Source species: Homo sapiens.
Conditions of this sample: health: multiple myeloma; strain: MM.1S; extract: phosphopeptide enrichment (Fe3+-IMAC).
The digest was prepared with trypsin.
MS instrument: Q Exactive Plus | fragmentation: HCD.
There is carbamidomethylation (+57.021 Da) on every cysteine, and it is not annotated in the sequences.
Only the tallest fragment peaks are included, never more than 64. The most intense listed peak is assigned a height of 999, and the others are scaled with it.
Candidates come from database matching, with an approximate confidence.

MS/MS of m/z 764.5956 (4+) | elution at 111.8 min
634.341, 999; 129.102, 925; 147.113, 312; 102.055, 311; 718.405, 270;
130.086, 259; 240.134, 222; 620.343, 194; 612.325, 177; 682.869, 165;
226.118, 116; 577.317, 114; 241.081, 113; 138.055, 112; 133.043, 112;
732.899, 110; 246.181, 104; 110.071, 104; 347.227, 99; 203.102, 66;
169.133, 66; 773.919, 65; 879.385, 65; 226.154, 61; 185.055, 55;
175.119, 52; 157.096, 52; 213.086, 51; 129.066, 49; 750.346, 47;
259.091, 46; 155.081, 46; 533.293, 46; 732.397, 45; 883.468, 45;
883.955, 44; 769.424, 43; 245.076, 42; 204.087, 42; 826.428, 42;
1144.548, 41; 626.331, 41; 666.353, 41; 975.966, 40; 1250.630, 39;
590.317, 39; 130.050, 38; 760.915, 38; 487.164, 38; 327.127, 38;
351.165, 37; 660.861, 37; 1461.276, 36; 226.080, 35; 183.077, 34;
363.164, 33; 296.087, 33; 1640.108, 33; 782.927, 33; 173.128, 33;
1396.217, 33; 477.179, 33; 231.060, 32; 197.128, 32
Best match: TTPLRRPTETNPVTSNS(ph)DEECNETVK (confidence 0.90) / TTPLRRPTETNPVTS(ph)NSDEECNETVK (confidence 0.05)
Modifications: phosphorylation on S17 | Formula: C120H200N37O52PS | Theoretical neutral mass: 3054.3601 Da | Mass error: -2.2 ppm | Taxon: Homo sapiens | Residues the ladder does not order: P3-T10, S17-E19, N22-E23
Assignments for the leading candidate:
y1 +K	147.113
y2 +V	246.181
y3 +T	347.227
y5 +NE	590.317
y6 +C	750.346
y7 +E	879.385
b2 +TT	203.102
b10 2+	577.317
b11 2+ +N	634.341
b12 2+ +P	682.869
b13 2+ +V	732.397
b14 2+ +T	782.927
b15 2+ +S	826.428
b16 2+ +N	883.468
y1-H2O	129.102
y1-NH3	130.086
b11-NH3	1250.630
b14-H2O 2+	773.919
Imm-E	102.055
Imm-C(cam)	133.043